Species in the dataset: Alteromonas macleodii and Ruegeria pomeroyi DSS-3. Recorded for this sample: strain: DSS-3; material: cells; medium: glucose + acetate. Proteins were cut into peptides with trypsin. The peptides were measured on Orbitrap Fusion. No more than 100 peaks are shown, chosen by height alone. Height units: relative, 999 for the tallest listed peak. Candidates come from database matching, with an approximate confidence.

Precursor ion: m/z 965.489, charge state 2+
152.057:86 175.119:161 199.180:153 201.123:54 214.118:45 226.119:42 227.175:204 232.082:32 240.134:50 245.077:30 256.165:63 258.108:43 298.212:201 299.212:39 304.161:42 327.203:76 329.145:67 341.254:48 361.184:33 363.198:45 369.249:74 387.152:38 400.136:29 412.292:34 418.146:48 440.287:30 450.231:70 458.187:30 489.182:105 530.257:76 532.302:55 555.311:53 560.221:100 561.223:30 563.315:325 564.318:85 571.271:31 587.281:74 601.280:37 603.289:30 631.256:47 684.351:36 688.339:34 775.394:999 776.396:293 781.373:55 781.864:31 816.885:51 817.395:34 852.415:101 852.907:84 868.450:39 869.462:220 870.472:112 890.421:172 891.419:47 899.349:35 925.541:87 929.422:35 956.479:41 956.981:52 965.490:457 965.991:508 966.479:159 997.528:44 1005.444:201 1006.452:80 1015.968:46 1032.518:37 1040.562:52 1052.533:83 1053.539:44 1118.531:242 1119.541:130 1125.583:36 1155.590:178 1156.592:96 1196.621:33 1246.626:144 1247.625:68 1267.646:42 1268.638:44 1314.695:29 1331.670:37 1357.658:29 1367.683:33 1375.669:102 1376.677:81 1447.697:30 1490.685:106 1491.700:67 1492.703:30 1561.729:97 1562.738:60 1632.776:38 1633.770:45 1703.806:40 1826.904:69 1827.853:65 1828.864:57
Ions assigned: 175.119 -> y1, 363.198 -> y3, 450.231 -> y4, 563.315 -> y5, 775.394 -> y7, 890.421 -> y8, 1005.444 -> y9, 1118.531 -> y10, 1246.626 -> y11, 1375.669 -> y12, 688.339 -> y12^2+, 1490.685 -> y13, 1561.729 -> y14, 781.373 -> y14^2+, 1632.776 -> y15, 816.885 -> y15^2+, 1703.806 -> y16, 852.415 -> y16^2+, 227.175 -> b2, 298.212 -> b3, 369.249 -> b4, 440.287 -> b5, 555.311 -> b6, 684.351 -> b7, 925.541 -> b9, 1040.562 -> b10, 1155.590 -> b11, 1357.658 -> y12-H2O, 199.180 -> a2, 341.254 -> a4, 412.292 -> a5, 956.479 -> parent-H2O^2+, 965.490 -> parent^2+, 201.123 -> internal-LS, 214.118 -> internal-AAA, 245.077 -> internal-DE, 256.165 -> internal-LAA, 258.108 -> internal-AAD, 327.203 -> internal-LAAA, 329.145 -> internal-AAAD, 387.152 -> internal-AADE, 601.280 -> internal-PDLSST, 564.318 -> y5 13C, 776.396 -> y7 13C, 817.395 -> y15^2+ 13C, 891.419 -> y8 13C, 956.981 -> parent-H2O^2+ 13C, 965.991 -> parent^2+ 13C, 1006.452 -> y9 13C, 1119.541 -> y10 13C, 1156.592 -> b11 13C, 1247.625 -> y11 13C, 1376.677 -> y12 13C, 1491.700 -> y13 13C, 1492.703 -> y13 13C2, 1562.738 -> y14 13C, 1633.770 -> y15 13C
Peptide call: LLAAADEKLDDPDLSSTR
Estimated probability: 0.99
PTMs: none; Calculated monoisotopic mass: 1928.9691 Da; Intensity explained: 74%; Protein match: Lipoprotein, putative (SPO1320, Q5LTU2); Species: Ruegeria pomeroyi